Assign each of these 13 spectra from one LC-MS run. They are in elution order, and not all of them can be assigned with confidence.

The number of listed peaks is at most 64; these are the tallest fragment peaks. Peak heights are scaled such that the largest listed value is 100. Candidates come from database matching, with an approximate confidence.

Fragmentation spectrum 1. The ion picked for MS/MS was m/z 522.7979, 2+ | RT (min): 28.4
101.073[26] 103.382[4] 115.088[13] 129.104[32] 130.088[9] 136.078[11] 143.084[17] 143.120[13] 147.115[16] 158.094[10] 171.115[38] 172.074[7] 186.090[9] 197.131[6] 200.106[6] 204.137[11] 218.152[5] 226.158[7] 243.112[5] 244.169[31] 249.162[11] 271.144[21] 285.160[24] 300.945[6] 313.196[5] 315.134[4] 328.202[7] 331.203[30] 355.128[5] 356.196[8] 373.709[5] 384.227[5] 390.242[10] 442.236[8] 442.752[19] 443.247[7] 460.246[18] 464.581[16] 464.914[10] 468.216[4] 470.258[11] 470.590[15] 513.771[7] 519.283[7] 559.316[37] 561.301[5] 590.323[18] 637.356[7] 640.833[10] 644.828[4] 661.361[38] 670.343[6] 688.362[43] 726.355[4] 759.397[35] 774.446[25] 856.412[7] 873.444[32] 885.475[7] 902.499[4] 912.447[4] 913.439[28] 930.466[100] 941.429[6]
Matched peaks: 661.361 y7, 129.104 y1-H2O, 101.073 imm(Q), 774.446 y8, 271.144 b3, 442.752 y9-H2O++, 590.323 y6, 143.084 b2, 147.115 y1, 115.088 a2, 390.242 y4, 130.088 y1-NH3, 443.247 y9-NH3++, 519.283 y5, 885.475 y9-NH3, 218.152 y2, 384.227 b4, 902.499 y9
Proposed peptide: AAQLAAETAAK
Certainty: secure, 99%
Next best: none in contention
Share of listed intensity explained: 29%; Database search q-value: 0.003; Protein: Small ribosomal subunit protein uS11 (rpsK, A0AAW9K0P6); Specificity: one end was not made by the enzyme

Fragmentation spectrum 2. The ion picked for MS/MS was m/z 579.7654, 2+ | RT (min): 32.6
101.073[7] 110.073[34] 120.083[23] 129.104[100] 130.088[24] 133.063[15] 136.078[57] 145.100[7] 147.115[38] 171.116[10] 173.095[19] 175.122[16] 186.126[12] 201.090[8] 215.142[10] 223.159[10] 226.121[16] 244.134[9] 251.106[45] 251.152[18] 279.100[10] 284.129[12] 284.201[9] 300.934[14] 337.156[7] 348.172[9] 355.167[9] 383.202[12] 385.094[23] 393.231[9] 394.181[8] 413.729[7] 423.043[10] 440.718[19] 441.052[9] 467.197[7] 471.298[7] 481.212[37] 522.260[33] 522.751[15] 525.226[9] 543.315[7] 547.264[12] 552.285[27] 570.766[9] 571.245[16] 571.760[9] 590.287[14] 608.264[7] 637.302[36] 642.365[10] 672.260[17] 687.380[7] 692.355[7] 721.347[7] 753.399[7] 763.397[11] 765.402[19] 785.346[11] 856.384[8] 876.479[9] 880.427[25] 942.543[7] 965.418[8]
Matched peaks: 129.104 y1-H2O, 147.115 y1, 130.088 y1-NH3, 173.095 a2, 672.260 y5, 547.264 prec-CH4SO++, 284.129 b3-H2O, 785.346 y6, 525.226 y4, 355.167 b4-H2O, 201.090 b2, 856.384 y7, 394.181 y3, 608.264 y5-CH4SO, 721.347 y6-CH4SO
Proposed peptide: EATAIM[Oxidation]MSC[Carbamidomethyl]K via the M+1 peak
Certainty: probable, 90%
Next best: EATAIMM[Oxidation]SC[Carbamidomethyl]K via the M+1 peak, outside chance, 5%
Share of listed intensity explained: 28%; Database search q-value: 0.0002

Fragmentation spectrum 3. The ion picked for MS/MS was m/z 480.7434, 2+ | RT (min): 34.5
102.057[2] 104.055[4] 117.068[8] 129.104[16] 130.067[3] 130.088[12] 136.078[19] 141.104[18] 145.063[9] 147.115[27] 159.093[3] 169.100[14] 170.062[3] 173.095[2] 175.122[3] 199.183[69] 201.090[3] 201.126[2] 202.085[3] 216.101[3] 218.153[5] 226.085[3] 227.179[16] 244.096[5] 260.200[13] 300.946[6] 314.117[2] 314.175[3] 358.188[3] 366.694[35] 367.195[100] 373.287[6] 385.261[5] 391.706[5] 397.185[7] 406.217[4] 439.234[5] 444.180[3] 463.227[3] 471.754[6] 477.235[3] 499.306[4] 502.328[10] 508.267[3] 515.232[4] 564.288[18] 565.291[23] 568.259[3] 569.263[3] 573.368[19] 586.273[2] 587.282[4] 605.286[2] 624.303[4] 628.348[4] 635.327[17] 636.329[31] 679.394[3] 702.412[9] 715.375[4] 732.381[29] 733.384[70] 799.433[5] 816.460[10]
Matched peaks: 385.261 y3, 104.055 imm(M), 499.306 y4, 628.348 y5, 201.090 b2, 175.122 y1, 102.057 a1, 173.095 a2
Proposed peptide: EAMENPIR via the M+1 peak
Certainty: favoured, 70%
Next best: something unlisted, outside chance, 30%

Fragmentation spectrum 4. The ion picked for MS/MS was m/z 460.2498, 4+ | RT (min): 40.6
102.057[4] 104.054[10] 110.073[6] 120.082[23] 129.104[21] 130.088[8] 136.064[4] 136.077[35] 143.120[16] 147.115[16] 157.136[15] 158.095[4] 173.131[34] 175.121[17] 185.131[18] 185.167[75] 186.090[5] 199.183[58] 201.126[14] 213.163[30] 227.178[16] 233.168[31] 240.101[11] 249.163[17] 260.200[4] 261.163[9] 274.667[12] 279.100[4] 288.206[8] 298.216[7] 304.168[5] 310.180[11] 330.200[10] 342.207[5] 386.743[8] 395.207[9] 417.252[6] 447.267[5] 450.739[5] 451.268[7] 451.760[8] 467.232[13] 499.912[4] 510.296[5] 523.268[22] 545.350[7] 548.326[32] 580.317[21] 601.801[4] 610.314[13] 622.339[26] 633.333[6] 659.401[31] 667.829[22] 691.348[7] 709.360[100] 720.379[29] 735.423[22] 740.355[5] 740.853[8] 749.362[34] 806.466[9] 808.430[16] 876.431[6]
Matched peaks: 199.183 a2, 136.077 imm(Y), 749.362 y12++, 667.829 y11++, 129.104 y1-H2O, 147.115 y1, 227.178 b2, 610.314 y10++, 310.180 y2, 130.088 y1-NH3, 740.853 y12-NH3++, 110.073 imm(H), 876.431 y7, 740.355 y12-H2O++, 510.296 y4, 601.801 y10-NH3++, 499.912 y12+++
Proposed peptide: LLIYDTNKDNHSLYK via the M+1 peak
Certainty: secure, 99%
Next best: none in contention
Share of listed intensity explained: 26%; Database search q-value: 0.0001; Protein: mannosyl-glycoprotein endo-beta-N-acetylglucosaminidase (RAK27_10145, A0AAW9K6L4)

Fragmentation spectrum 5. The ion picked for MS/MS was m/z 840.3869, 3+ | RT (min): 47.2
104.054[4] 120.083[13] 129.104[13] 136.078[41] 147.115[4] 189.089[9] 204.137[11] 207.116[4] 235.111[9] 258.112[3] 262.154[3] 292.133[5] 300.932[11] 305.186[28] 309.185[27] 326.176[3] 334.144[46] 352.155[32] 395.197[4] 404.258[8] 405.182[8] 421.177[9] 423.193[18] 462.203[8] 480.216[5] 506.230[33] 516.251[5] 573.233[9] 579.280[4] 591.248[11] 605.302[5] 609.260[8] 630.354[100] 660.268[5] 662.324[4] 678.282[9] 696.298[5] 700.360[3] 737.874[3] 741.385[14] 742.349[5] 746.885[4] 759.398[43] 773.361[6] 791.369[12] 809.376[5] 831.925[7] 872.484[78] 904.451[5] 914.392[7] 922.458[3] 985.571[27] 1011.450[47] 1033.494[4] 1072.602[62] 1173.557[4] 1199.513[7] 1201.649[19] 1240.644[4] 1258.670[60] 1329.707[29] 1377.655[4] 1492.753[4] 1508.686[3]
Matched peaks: 1011.450 y9, 136.078 imm(Y), 506.230 y9++, 120.083 imm(F), 591.248 y11-H2O++, 914.392 y8, 1199.513 y11, 742.349 y6, 579.280 y5, 104.054 imm(M), 1173.557 b12, 1377.655 b14, 262.154 y2, 1508.686 b15
Proposed peptide: FKPNSGELGN[Deamidated]GAFGMPGDYTSESR
Certainty: favoured, 75%
Next best: FKPN[Deamidated]SGELGNGAFGMPGDYTSESR, outside chance, 10%; something unlisted, outside chance, 15%
Protein: Choloylglycine hydrolase family protein (RAK27_17955, A0AAW9K8N1)

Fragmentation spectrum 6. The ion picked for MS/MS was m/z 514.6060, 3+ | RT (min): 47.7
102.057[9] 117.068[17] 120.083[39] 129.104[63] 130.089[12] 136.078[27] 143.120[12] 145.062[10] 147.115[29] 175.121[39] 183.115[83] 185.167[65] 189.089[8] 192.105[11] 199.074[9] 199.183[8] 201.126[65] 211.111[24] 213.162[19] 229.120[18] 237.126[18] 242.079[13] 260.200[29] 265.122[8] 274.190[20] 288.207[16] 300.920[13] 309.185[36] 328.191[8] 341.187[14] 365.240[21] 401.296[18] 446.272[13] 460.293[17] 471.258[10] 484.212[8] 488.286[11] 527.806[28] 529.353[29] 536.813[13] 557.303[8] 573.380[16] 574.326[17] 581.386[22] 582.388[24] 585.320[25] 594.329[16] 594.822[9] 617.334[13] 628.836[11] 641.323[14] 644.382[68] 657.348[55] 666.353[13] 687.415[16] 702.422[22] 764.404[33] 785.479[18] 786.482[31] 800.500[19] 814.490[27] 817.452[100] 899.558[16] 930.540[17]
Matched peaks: 201.126 a2, 129.104 y1-H2O, 657.348 y12++, 260.200 y2, 147.115 y1, 527.806 y9++, 585.320 y10++, 211.111 b2-H2O, 365.240 y6++, 229.120 b2, 130.089 y1-NH3, 628.836 y11++, 471.258 y8++, 102.057 a1
Proposed peptide: EVGSDLD[Dehydrated]DIRAELK
Certainty: uncertain, 40%
Next best: EVGSDLDD[Dehydrated]IRAELK, uncertain, 40%; EVGSD[Dehydrated]LDDIRAELK, outside chance, 5%; something unlisted, outside chance, 15%
Protein: YtxH domain-containing protein (RAK27_06805, A0AAW9K207)

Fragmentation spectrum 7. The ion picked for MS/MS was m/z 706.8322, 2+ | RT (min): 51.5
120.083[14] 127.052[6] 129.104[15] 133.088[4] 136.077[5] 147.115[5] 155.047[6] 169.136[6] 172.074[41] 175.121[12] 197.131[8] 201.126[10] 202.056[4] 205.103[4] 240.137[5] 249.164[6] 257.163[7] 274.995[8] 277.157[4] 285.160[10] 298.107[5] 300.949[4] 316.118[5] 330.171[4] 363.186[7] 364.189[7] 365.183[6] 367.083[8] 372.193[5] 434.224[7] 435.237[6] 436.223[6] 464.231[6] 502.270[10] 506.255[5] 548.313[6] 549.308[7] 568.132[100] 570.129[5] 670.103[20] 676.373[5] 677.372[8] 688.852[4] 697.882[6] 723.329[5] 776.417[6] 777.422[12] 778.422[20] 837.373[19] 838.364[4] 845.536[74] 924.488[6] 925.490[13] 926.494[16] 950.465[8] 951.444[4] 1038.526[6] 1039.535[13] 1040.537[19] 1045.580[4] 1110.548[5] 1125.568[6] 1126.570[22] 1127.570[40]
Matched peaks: 837.373 y6, 120.083 imm(F), 175.121 y1, 950.465 y7, 464.231 y3, 723.329 y5, 316.118 b3, 298.107 b3-H2O
Proposed peptide: EADFINC[Carbamidomethyl]VAW[Dioxidation]R
Certainty: uncertain, 40%
Next best: something unlisted, uncertain, 60%

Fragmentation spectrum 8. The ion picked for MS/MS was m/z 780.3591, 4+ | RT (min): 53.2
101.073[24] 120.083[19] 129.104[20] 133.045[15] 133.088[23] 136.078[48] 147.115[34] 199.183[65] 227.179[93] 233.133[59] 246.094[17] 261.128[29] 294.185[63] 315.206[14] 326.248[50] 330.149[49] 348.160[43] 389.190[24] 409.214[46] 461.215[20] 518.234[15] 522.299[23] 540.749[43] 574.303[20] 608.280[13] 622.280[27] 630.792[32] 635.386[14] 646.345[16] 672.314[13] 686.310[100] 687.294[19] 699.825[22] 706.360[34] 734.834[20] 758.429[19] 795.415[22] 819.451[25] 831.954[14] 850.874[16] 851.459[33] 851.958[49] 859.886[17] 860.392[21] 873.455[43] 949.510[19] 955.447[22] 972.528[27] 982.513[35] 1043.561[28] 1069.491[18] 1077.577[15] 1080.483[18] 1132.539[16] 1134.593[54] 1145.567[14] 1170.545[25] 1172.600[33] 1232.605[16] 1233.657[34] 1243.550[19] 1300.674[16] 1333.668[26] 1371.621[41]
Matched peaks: 686.310 b11++, 294.185 y2, 330.149 int. PYS-H2O, 136.078 imm(Y), 409.214 y3, 540.749 b9++, 348.160 int. PYS, 1371.621 b11, 147.115 y1, 622.280 b10++, 1170.545 y9, 389.190 int. YQP, 101.073 imm(Q), 522.299 y4, 955.447 y7, 699.825 y11++, 795.415 y6, 860.392 b14++ isotope, 129.104 y1-H2O, 734.834 b12++, 1243.550 b10, 120.083 imm(F), 1069.491 y8, 1080.483 b9, 859.886 b14++, 850.874 b14-H2O++, 133.045 imm(C(cam)), 635.386 y5
Proposed peptide: GEIHYHDLDYQPYSPMTNC[Carbamidomethyl]C[Carbamidomethyl]LIDFK via the M+2 peak
Certainty: secure, 99%
Next best: none in contention
Share of listed intensity explained: 45%; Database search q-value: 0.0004; Protein: Anaerobic ribonucleoside-triphosphate reductase (nrdD, A0AAW9K2U6)

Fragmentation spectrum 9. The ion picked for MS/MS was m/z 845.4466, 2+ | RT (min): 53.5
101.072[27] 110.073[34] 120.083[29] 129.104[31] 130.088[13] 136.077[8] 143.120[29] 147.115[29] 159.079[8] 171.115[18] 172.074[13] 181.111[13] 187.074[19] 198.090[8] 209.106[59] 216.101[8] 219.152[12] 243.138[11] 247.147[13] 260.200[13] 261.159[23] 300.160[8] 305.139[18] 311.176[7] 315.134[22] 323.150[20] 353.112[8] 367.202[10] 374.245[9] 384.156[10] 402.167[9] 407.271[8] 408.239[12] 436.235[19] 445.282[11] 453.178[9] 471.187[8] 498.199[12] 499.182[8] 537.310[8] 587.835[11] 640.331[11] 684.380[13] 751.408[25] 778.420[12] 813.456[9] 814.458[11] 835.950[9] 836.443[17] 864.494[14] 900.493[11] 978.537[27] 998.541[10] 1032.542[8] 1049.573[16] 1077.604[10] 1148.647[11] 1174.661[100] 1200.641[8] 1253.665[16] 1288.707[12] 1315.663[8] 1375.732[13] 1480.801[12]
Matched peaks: 209.106 b2, 110.073 imm(H), 129.104 y1-H2O, 120.083 imm(F), 147.115 y1, 261.159 y2, 323.150 b3, 436.235 b4, 305.139 b3-H2O, 836.443 prec-NH3++, 1253.665 y12, 1049.573 y10, 130.088 y1-NH3, 181.111 a2, 1480.801 y14, 408.239 a4, 778.420 y7, 445.282 y4, 640.331 b6, 374.245 y3, 835.950 prec-H2O++, 1315.663 b13, 1032.542 y10-NH3
Proposed peptide: HANIGFGTIGFEALNK via the M+1 peak
Certainty: probable, 90%
Next best: none in contention
Share of listed intensity explained: 42%; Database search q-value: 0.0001; Protein: Probable endonuclease 4 (nfo, A0AAW9K0E1)

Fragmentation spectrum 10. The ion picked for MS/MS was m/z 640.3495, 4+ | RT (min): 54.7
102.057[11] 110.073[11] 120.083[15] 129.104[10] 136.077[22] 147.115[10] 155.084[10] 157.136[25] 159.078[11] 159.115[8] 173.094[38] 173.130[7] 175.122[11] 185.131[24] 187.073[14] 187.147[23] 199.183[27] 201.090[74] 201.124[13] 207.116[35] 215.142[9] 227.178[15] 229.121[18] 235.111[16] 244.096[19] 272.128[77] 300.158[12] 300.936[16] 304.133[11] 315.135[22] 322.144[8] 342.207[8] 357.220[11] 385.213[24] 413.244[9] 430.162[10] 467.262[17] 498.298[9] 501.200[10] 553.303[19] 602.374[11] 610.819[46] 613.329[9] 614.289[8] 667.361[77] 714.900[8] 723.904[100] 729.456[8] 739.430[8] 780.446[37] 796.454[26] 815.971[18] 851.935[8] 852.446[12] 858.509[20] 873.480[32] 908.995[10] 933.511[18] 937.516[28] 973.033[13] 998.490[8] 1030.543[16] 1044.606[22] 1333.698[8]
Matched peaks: 723.904 y14++, 667.361 y13++, 272.128 b3, 201.090 b2, 610.819 y12++, 173.094 a2, 780.446 y15++, 873.480 y17++, 937.516 y19++, 199.183 int. LL-CO, 796.454 y8, 157.136 int. AL-CO, 385.213 b4, 185.131 int. AL, 315.135 int. DAGA, 244.096 int. DAG, 553.303 y11++, 815.971 y16++, 229.121 int. LD, 933.511 y9, 467.262 y9++, 1030.543 y21++, 227.178 int. LL, 187.073 int. DA, 973.033 y20++, 201.124 int. LD-CO, 300.158 int. LDA, 159.078 int. SA, 102.057 imm(E), 175.122 y1, 602.374 y6, 110.073 imm(H), 357.220 a4, 908.995 y18++, 613.329 b6, 498.298 b5, 413.244 int. ALLD, 998.490 b11, 342.207 int. LLD, 714.900 y14-H2O++, 739.430 y7
Proposed peptide: AEALLDAGADAIIIDTAHGHSAGVIR via the M+1 peak
Certainty: secure, 99%
Next best: none in contention
Share of listed intensity explained: 76%; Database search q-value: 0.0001; Protein: Inosine-5'-monophosphate dehydrogenase (guaB, A0AAW9K2J8)

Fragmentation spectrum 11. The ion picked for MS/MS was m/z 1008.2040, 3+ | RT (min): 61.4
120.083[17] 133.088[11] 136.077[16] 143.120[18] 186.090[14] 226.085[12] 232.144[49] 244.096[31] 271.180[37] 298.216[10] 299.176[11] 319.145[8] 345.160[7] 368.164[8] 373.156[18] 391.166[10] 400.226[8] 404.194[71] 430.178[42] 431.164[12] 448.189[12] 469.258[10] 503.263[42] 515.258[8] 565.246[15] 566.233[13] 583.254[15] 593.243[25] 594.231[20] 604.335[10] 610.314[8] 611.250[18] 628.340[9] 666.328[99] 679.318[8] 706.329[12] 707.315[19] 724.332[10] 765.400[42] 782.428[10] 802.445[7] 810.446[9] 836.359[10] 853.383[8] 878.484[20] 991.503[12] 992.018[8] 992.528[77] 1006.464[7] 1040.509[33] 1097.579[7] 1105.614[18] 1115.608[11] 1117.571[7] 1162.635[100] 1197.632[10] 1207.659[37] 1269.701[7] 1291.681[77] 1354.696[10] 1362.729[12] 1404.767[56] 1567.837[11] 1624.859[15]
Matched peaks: 765.400 y7-NH3, 271.180 a4, 1207.659 y11, 186.090 b3, 991.503 y19++, 299.176 b4, 1197.632 y23++, 469.258 y4, 604.335 y11++, 1354.696 y12, 782.428 y7, 810.446 b9-H2O, 628.340 b7, 515.258 b6, 400.226 b5, 1097.579 y21++
Proposed peptide: GAGITDITVLVVAADDGVM[Oxidation]PQTVEAINHAK via the M+1 peak
Certainty: probable, 90%
Next best: none in contention
Share of listed intensity explained: 18%; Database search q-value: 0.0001; Protein: Translation initiation factor IF-2 (infB, A0AAW9JZQ6)

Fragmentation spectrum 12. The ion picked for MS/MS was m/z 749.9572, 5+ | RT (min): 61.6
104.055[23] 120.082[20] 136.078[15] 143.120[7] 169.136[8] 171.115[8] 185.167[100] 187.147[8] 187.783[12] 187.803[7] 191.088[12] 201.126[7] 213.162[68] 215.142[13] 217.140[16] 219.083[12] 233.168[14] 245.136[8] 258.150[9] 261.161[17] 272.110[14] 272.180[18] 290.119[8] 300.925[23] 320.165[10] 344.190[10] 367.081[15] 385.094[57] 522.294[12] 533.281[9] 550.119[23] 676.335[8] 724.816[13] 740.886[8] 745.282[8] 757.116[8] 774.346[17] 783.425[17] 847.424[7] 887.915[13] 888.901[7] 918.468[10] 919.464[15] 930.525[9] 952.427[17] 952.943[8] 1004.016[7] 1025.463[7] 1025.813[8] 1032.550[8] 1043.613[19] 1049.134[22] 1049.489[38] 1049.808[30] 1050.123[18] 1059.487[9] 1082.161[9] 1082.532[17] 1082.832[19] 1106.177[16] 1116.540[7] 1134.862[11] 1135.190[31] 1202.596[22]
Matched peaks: 185.167 a2, 213.162 b2, 1135.190 y31+++ isotope, 104.055 imm(M), 1049.134 y28+++, 774.346 y14++, 952.427 y17++, 136.078 imm(Y), 272.110 int. MSA-H2O, 887.915 y16++, 724.816 y13++, 1134.862 y31+++, 1059.487 y19++, 1082.161 y29+++, 533.281 y5, 258.150 int. SAV, 290.119 int. MSA, 1025.463 y27+++
Proposed peptide: VLMSAVANAEHNYDLDVENLVISEAYANEGPTMK with a calcium ion in place of two protons (+37.947 Da) (unlocalised)
Certainty: uncertain, 40%
Next best: something unlisted, uncertain, 60%

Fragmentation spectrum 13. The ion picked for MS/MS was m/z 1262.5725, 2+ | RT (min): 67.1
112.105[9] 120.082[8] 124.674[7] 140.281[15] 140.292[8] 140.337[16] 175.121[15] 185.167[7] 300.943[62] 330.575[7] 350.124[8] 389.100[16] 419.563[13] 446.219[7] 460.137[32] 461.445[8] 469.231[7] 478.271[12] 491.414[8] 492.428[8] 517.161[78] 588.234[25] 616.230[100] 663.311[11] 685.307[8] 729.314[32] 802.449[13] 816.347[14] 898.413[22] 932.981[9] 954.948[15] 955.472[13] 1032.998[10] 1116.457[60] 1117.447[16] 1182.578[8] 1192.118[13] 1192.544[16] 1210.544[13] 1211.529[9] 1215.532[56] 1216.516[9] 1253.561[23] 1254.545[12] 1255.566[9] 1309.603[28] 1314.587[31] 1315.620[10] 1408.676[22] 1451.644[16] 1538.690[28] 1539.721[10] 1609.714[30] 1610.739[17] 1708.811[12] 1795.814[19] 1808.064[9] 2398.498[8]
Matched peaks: 616.230 b7, 517.161 b6, 1116.457 y9, 1215.532 y10, 729.314 b8, 460.137 b5, 1314.587 y11, 1609.714 y14, 1309.603 b14, 1538.690 y13, 588.234 a7, 1253.561 prec-H2O++, 1408.676 b15, 898.413 y16++, 1795.814 y16, 1451.644 y12, 389.100 b4, 1192.544 b13-H2O, 175.121 y1, 954.948 y17++, 816.347 b9, 1210.544 b13, 1708.811 b18, 1032.998 y19++, 1182.578 y23-NH3++, 685.307 y5, 469.231 y3
Proposed peptide: C[Pyro-carbamidomethyl]MGGAGVISVASHVVGNEMSEMYR
Certainty: favoured, 70%
Next best: something unlisted, outside chance, 30%

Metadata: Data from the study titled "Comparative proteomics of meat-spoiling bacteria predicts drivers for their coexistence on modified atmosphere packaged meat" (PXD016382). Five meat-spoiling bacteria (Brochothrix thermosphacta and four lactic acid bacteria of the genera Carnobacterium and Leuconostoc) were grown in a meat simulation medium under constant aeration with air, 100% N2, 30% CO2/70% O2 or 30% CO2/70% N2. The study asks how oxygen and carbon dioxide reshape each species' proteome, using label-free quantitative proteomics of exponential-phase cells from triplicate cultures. Sample details: material: bacterial cells; medium: meat simulation medium; time: exponential growth phase. enzyme=trypsin. Spectra from Q Exactive HF-X, fragmentation method HCD.